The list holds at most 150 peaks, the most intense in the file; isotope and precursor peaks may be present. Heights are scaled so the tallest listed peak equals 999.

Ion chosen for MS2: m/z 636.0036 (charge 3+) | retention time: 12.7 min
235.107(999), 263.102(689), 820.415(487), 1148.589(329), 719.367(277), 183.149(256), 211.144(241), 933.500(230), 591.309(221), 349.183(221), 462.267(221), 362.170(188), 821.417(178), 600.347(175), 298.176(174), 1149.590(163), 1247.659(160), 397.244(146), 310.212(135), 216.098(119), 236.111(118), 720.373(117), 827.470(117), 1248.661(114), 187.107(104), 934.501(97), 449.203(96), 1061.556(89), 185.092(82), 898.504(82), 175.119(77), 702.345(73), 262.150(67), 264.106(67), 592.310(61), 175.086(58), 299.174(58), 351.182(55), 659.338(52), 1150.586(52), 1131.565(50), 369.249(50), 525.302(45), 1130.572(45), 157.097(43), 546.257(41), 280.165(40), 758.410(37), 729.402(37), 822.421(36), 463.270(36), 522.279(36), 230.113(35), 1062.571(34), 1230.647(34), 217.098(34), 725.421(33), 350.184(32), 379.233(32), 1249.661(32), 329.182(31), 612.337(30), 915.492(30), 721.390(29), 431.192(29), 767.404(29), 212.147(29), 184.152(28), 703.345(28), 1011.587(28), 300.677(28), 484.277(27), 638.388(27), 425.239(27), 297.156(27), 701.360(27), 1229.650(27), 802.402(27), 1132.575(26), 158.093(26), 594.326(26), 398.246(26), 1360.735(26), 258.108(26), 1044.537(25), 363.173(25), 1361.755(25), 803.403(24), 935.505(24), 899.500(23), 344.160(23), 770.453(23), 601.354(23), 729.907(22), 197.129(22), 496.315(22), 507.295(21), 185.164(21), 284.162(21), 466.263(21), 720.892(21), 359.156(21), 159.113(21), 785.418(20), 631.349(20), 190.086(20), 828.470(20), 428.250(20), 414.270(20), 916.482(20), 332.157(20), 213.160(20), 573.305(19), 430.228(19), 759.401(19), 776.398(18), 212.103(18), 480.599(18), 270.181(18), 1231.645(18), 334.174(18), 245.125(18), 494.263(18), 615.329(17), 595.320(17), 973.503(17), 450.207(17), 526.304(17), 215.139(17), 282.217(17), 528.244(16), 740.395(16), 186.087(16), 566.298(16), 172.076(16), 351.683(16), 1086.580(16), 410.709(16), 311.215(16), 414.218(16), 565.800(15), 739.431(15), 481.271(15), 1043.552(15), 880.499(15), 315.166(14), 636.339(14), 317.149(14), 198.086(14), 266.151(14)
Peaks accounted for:
157.097	internal-SP-CO
158.093	y1-NH3
159.113	internal-VS-CO
175.119	y1
183.149	internal-PI-CO
184.152	internal-PI-CO isotope
185.092	internal-SP
185.164	internal-IV-CO
187.107	internal-VS
197.129	internal-LT-H2O
198.086	internal-SQ-H2O
211.144	internal-PI
212.103	internal-TQ-H2O
212.147	internal-PI isotope
213.160	internal-IV
215.139	internal-LT
216.098	internal-SQ
230.113	internal-TQ
235.107	a2
236.111	a2 isotope
245.125	y2-NH3
258.108	internal-QE
262.150	y2
263.102	b2
264.106	b2 isotope
266.151	internal-VSP-H2O
280.165	internal-SPI-H2O
284.162	internal-VSP
297.156	internal-VSQ-H2O
298.176	internal-SPI
310.212	internal-PIV
311.215	internal-PIV isotope
315.166	internal-VSQ
329.182	internal-SQL
332.157	y3-NH3
334.174	a3
344.160	b3-H2O
349.183	y3
350.184	y3 isotope
351.182	y6-H2O²⁺
351.683	y6-H2O²⁺ isotope
359.156	internal-TQE
362.170	b3
363.173	b3 isotope
397.244	internal-VSPI
398.246	internal-VSPI isotope
410.709	y7²⁺
428.250	internal-IVSQ
430.228	internal-SQLT
431.192	b4-H2O
449.203	b4
450.207	b4 isotope
462.267	y4
463.270	y4 isotope
522.279	y9-H2O²⁺
525.302	internal-PIVSQ
526.304	internal-PIVSQ isotope
528.244	b5-H2O
546.257	b5
591.309	y5
592.310	y5 isotope
615.329	y11-H2O²⁺
631.349	a6
638.388	internal-PIVSQL
659.338	b6
701.360	y6-H2O
702.345	y6-NH3
703.345	y6-NH3 isotope
719.367	y6
720.373	y6 isotope
720.892	y13-NH3²⁺
721.390	y13-NH3²⁺ isotope
729.402	y13²⁺
729.907	y13²⁺ isotope
740.395	b7-H2O
758.410	b7
802.402	y7-H2O
803.403	y7-H2O isotope
820.415	y7
821.417	y7 isotope
822.421	y7 2nd isotope
915.492	y8-H2O
933.500	y8
934.501	y8 isotope
935.505	y8 2nd isotope
973.503	b9
1043.552	y9-H2O
1044.537	y9-NH3
1061.556	y9
1086.580	b10
1130.572	y10-H2O
1131.565	y10-NH3
1132.575	y10-NH3 isotope
1148.589	y10
1149.590	y10 isotope
1150.586	y10 2nd isotope
1229.650	y11-H2O
1230.647	y11-H2O isotope
1231.645	y11-H2O 2nd isotope
1247.659	y11
1248.661	y11 isotope
1249.661	y11 2nd isotope
1360.735	y12
Candidate peptides:
#1 DFVSPIVSQLTQELSSR - 99%
Formula: C83H136N22O29
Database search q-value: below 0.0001
Source protein: Apolipophorins (Q9U943)
Order not fixed by the main ion series: D1-F2

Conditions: Recorded for this sample: material: dried whole insect powder. Proteins were digested with trypsin. These spectra were measured on Q Exactive HF.